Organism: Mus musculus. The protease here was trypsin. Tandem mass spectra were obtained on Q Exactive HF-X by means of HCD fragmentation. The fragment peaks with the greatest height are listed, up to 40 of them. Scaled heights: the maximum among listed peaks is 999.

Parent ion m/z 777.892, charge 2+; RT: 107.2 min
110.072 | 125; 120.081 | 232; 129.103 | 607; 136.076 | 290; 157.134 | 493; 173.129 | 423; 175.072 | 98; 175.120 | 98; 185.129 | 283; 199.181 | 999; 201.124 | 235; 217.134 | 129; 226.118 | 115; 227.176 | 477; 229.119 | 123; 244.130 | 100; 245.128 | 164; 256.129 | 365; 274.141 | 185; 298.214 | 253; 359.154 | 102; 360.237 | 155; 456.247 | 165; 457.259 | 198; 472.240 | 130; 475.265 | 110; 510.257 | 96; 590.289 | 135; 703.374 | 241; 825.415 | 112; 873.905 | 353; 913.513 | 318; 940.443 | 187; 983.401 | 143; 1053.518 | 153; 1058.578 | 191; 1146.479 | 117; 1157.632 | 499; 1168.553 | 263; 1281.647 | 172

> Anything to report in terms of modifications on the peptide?
Modifications to report: none.

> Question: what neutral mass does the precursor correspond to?
A neutral mass of 1553.769 Da follows from (m/z − 1.00728) × 2.

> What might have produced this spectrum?
SSVLDLDALMAEYK - 99%

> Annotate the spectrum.
129.103 y1-H2O, 136.076 imm. Y, 175.072 b2, 256.129 b3-H2O, 274.141 b3, 510.257 y4, 825.415 y7, 940.443 y8, 1053.518 y9, 1168.553 y10, 1281.647 y11

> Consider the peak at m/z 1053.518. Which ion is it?
m/z 1053.518: y9, the last 9 residues (LDALMAEYK), charge 1+.